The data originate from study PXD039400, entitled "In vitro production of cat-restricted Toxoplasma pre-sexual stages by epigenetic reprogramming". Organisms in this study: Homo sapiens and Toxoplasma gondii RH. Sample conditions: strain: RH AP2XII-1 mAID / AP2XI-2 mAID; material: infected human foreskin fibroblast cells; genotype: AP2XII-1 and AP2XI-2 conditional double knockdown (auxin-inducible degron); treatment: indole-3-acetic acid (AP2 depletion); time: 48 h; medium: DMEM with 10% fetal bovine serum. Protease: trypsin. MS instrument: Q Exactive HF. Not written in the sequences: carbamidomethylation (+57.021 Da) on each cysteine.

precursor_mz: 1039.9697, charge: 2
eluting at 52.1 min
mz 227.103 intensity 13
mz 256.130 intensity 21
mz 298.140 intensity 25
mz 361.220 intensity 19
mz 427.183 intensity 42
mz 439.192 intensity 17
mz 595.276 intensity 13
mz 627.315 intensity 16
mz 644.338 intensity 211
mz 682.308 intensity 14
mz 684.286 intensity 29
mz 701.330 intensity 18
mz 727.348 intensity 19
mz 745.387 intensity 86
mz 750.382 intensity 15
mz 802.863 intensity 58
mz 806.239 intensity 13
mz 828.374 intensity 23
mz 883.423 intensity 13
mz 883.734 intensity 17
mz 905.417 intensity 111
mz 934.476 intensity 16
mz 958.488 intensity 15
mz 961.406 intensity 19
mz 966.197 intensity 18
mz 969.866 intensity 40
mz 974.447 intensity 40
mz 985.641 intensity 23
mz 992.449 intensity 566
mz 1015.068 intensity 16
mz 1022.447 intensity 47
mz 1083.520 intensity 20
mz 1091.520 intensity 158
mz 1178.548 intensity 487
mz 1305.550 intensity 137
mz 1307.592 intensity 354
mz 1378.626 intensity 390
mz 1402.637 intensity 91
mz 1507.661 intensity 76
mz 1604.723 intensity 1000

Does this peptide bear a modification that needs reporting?
No, none.

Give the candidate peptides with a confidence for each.
SSVSNPEAESVSCTPGESVR
Assignment confidence: very high

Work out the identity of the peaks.
361.220 y3
644.338 y6
745.387 y7
905.417 y8
992.449 y9
1091.520 y10
1178.548 y11
1307.592 y12
1378.626 y13
1507.661 y14
1604.723 y15
802.863 y15 2+
627.315 y6-NH3
256.130 b3-H2O
684.286 b7-NH3
227.103 int PE
298.140 int PEA
427.183 int PEAE

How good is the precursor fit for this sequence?
The m/z calculates to 1039.9684, so the error is +1.3 ppm.

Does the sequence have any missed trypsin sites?
Zero missed sites.

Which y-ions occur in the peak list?
y3, y6, y7, y8, y9, y10, y11, y12, y13, y14 and y15.

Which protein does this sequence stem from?
DnaJ C terminal region domain-containing protein (TGRH88_022880, A0A7J6KGS0, Toxoplasma gondii), residues 1448 to 1467.